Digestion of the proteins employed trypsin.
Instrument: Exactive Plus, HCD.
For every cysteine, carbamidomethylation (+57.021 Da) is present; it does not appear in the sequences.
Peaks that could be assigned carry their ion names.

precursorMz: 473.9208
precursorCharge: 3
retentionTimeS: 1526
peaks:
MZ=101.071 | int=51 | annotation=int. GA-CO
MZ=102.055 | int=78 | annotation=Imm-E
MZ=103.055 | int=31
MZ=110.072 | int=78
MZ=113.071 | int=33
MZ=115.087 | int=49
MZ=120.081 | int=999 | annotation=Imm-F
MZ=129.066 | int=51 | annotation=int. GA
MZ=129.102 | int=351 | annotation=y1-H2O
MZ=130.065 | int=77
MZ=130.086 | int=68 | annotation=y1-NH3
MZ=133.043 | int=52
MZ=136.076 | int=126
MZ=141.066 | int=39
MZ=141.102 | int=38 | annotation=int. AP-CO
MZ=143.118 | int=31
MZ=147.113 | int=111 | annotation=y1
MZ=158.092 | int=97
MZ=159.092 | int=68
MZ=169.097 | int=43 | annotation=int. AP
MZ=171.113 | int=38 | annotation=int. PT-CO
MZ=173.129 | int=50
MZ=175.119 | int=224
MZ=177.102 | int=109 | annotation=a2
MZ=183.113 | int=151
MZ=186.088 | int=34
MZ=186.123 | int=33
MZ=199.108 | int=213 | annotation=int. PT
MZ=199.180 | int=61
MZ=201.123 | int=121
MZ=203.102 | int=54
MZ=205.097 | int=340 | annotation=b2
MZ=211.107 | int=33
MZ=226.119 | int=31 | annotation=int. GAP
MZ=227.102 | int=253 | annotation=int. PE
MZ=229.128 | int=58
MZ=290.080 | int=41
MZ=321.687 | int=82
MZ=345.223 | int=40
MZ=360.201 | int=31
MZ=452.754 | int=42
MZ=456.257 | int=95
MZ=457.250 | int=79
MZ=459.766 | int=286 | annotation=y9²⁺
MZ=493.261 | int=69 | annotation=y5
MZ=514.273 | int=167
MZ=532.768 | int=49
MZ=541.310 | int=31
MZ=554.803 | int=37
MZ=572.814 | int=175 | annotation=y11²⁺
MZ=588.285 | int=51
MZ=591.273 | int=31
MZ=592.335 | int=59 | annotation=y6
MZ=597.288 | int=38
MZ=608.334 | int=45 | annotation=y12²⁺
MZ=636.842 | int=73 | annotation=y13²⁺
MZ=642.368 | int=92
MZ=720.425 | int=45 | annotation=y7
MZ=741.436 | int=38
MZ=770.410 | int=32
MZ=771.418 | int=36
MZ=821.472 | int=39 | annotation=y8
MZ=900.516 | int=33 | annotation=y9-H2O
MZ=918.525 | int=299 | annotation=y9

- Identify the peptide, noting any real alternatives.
  FGAPEPTKVSTGTK
ID confidence: 99%

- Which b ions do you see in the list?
  b2.

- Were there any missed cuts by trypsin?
  1, located after K8.